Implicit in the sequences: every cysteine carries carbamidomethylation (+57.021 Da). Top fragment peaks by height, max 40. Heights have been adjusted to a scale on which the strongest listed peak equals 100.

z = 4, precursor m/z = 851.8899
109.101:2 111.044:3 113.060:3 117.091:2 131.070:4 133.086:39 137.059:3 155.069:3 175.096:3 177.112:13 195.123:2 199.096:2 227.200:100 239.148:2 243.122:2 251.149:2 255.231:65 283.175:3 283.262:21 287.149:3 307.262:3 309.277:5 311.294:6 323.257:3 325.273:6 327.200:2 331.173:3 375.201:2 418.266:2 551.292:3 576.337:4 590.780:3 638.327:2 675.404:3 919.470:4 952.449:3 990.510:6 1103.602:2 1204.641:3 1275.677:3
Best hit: HLSNVSS[+79.9663]TGSIDMVDS[+79.9663]PQLATLADEVSASLAK at M+1 (35%); alternatively HLSNVSST[+79.9663]GSIDMVDS[+79.9663]PQLATLADEVSASLAK at M+1 (25%); alternatively HLSNVSSTGS[+79.9663]IDMVDS[+79.9663]PQLATLADEVSASLAK at M+1 (20%); alternatively other (20%)
Positional isomers that this scan does not fully resolve.
Protein: Microtubule-associated protein tau (MAPT, P10636) | Position in protein: 724-755 | Taxon: Homo sapiens
What each peak is, assuming the first: 418.27 = y_4, 576.34 = y_6, 675.40 = y_7, 919.47 = y_9, 990.51 = y_10, 1103.60 = y_11, 1204.64 = y_12, 1275.68 = y_13, 251.15 = b_2, 551.29 = b_5, 638.33 = b_6, 952.45 = b_10-H3PO4, 590.78 = b_12-H3PO4 2+

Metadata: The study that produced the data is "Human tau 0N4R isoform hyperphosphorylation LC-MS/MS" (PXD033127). The sample originates from Homo sapiens. For digestion, trypsin was used. The instrument used was Q Exactive.